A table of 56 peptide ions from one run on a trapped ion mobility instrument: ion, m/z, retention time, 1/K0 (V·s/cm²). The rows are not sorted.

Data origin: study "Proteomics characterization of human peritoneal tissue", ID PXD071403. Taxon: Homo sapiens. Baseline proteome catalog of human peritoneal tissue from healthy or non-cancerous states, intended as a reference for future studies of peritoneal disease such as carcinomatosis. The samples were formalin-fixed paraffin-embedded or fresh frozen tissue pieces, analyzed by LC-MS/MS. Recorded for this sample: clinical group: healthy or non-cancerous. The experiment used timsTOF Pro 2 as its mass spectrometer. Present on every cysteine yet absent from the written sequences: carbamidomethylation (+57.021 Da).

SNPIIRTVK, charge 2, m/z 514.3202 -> 1/K0 0.816, RT 7.5 min
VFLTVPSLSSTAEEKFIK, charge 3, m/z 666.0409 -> 1/K0 0.901, RT 30.7 min
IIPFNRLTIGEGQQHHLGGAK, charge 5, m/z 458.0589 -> 1/K0 0.821, RT 17.7 min
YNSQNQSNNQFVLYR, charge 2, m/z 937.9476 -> 1/K0 1.090, RT 17.9 min
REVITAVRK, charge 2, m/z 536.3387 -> 1/K0 0.835, RT 4.4 min
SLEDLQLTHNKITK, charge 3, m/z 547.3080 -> 1/K0 0.791, RT 14.4 min
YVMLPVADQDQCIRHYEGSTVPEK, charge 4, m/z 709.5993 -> 1/K0 0.955, RT 21.8 min
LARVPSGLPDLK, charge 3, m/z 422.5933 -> 1/K0 0.775, RT 18.2 min
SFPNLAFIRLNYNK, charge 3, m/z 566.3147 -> 1/K0 0.808, RT 30.8 min
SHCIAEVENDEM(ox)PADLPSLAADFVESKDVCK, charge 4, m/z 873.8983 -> 1/K0 1.029, RT 31.5 min
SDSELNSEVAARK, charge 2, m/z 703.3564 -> 1/K0 0.945, RT 6.9 min
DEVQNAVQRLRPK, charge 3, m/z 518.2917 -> 1/K0 0.760, RT 15.5 min
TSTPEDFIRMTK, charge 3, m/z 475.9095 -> 1/K0 0.751, RT 19.7 min
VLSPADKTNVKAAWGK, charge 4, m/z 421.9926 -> 1/K0 0.794, RT 11.3 min
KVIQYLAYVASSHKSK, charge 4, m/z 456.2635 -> 1/K0 0.732, RT 15.1 min
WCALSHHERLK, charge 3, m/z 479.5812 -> 1/K0 0.735, RT 6.4 min
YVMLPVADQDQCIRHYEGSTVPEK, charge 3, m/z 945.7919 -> 1/K0 1.036, RT 21.8 min
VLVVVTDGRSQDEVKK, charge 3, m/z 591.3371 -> 1/K0 0.823, RT 10.2 min
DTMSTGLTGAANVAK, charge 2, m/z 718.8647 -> 1/K0 0.961, RT 16.2 min
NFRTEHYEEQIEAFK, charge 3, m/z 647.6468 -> 1/K0 0.858, RT 17.5 min
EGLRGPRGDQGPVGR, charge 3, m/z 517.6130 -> 1/K0 0.752, RT 5.8 min
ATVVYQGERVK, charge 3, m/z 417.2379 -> 1/K0 0.746, RT 6.8 min
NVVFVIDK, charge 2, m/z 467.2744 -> 1/K0 0.779, RT 19.9 min
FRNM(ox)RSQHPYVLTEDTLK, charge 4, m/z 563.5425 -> 1/K0 0.855, RT 10.8 min
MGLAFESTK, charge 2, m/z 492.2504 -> 1/K0 0.804, RT 16.4 min
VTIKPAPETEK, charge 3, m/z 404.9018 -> 1/K0 0.729, RT 6.0 min
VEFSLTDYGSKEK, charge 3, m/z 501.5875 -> 1/K0 0.791, RT 17.7 min
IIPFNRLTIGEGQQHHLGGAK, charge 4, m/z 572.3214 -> 1/K0 0.836, RT 17.7 min
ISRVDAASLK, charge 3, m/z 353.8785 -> 1/K0 0.666, RT 7.8 min
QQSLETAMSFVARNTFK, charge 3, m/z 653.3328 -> 1/K0 0.903, RT 30.9 min
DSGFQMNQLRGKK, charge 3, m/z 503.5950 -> 1/K0 0.718, RT 9.5 min
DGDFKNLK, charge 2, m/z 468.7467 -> 1/K0 0.788, RT 6.6 min
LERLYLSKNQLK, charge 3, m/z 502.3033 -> 1/K0 0.778, RT 11.6 min
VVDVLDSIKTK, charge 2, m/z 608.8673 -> 1/K0 0.929, RT 19.2 min
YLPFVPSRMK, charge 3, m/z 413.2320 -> 1/K0 0.743, RT 20.0 min
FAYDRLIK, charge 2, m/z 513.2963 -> 1/K0 0.852, RT 16.2 min
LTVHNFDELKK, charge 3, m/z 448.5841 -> 1/K0 0.712, RT 11.9 min
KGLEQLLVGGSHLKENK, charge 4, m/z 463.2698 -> 1/K0 0.765, RT 15.4 min
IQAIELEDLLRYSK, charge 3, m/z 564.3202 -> 1/K0 0.818, RT 32.0 min
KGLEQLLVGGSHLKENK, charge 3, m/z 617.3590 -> 1/K0 0.896, RT 15.3 min
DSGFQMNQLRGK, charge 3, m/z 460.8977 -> 1/K0 0.717, RT 12.9 min
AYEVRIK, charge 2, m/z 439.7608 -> 1/K0 0.780, RT 7.6 min
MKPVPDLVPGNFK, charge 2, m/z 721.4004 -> 1/K0 0.942, RT 22.1 min
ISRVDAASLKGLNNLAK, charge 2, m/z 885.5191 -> 1/K0 1.203, RT 17.5 min
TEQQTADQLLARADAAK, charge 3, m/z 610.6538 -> 1/K0 0.876, RT 18.8 min
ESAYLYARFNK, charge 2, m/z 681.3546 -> 1/K0 0.961, RT 14.7 min
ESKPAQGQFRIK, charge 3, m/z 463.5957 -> 1/K0 0.768, RT 6.3 min
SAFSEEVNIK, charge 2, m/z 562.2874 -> 1/K0 0.860, RT 16.0 min
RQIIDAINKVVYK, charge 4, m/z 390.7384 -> 1/K0 0.705, RT 18.1 min
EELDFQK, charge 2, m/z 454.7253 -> 1/K0 0.773, RT 11.5 min
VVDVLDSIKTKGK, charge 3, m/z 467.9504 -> 1/K0 0.755, RT 15.1 min
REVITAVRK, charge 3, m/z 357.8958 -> 1/K0 0.677, RT 4.5 min
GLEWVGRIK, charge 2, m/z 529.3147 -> 1/K0 0.872, RT 18.2 min
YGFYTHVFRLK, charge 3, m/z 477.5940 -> 1/K0 0.750, RT 20.3 min
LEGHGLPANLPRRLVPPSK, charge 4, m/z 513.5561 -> 1/K0 0.821, RT 15.9 min
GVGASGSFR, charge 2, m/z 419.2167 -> 1/K0 0.728, RT 6.4 min